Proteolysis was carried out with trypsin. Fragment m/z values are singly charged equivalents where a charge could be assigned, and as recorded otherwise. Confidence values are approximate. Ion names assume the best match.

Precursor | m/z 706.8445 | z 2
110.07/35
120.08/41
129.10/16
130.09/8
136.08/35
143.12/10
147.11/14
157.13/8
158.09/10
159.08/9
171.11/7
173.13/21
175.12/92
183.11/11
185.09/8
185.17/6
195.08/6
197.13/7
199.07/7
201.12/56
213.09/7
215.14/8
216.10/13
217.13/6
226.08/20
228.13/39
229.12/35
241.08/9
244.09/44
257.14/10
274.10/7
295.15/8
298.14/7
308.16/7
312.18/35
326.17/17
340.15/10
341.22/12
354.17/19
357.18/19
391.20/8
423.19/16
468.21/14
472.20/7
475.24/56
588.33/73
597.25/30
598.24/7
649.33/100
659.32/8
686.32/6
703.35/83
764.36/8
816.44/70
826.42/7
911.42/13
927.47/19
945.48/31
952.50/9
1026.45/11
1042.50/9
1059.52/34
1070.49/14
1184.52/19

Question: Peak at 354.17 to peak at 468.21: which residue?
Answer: Observed difference: 114.04. Matching residue: asparagine (N). Residue mass: 114.04.

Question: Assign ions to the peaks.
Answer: {"175.12": "y(1)", "312.18": "y(2)", "475.24": "y(3)", "588.33": "y(4)", "703.35": "y(5)", "816.44": "y(6)", "945.48": "y(7)", "1059.52": "y(8)", "241.08": "b(2)", "354.17": "b(3)", "468.21": "b(4)", "597.25": "b(5)", "158.09": "y(1)-NH3", "295.15": "y(2)-NH3", "686.32": "y(5)-NH3", "927.47": "y(7)-H2O", "1042.50": "y(8)-NH3", "213.09": "a(2)", "326.17": "a(3)", "201.12": "internal-LD-CO", "216.10": "internal-NE-CO", "226.08": "internal-NE-H2O", "228.13": "internal-IN", "229.12": "internal-LD", "244.09": "internal-NE", "357.18": "internal-EIN", "472.20": "internal-NELD", "110.07": "Imm-H", "136.08": "Imm-Y"}

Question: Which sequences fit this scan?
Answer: (pyro)-QEINELDIYHR
Chance of being right: 99%
Alternative assignments: none in contention

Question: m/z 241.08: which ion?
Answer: The signal at m/z 241.08 corresponds to b(2), namely the first 2 residues (QE), charge 1+.

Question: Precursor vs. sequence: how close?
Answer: +0.9 ppm, based on a calculated m/z of 706.8439.

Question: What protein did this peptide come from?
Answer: Autophagy-related protein 9 (SFRICE_002409, A0A2H1VA96, Spodoptera frugiperda), residues 217 to 227; it is shared, with other genes numbering 2.